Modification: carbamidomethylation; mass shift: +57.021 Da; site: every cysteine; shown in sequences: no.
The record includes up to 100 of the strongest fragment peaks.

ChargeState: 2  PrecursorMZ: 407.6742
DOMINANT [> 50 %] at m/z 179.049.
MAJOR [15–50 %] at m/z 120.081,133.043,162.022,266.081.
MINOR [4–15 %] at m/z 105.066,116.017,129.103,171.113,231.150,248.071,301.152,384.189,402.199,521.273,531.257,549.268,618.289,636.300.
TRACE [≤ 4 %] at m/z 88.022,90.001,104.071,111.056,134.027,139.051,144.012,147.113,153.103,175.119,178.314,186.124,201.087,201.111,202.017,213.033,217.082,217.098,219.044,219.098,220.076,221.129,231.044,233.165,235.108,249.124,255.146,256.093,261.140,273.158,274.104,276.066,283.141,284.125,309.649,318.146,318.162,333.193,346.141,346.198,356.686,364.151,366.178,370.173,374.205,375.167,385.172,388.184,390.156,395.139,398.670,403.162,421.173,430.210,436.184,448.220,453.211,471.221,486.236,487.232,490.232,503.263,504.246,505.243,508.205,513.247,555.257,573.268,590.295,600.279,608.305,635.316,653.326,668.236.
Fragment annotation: 179.049 y1 | 266.081 y2 | 186.124 b2 | 301.152 b3 | 402.199 b4 | 549.268 b5 | 636.300 b6 | 248.071 y2-H2O | 395.139 y3-H2O | 668.236 y6-H2O | 283.141 b3-H2O | 284.125 b3-NH3 | 384.189 b4-H2O | 385.172 b4-NH3 | 531.257 b5-H2O | 618.289 b6-H2O | 309.649 b6-H2O 2+ | 273.158 a3 | 374.205 a4 | 521.273 a5 | 608.305 a6 | 398.670 precursor-H2O 2+ | 217.082 DT internal | 217.098 FS-H2O internal | 221.129 TF-CO internal | 235.108 FS internal | 249.124 TF internal | 256.093 GDT-H2O internal | 274.104 GDT internal | 346.141 DTF-H2O internal | 364.151 DTF internal | 421.173 GDTF internal | 120.081 immonium F | 133.043 immonium C(cam)
Candidate sequences:
  KGDTFSC	near certain
PTMs: only the fixed ones; Explained intensity: 67%; Bonds covered: 5 of 6; Protein match: Immunoglobulin heavy constant alpha 1 (IGHA1, P01876); Location: 307-313; Protein's organism: Homo sapiens; Cleavage: one end was not made by the enzyme; Order not fixed by the main ion series: K1-G2

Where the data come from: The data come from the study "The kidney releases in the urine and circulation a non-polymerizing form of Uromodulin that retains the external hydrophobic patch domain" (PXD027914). Sampled organism(s): Homo sapiens. Sample conditions: method: Orbitrap Fusion Lumos, trypsin digest, EThcD. Enzyme used for proteolysis: trypsin. Fragmented by HCD.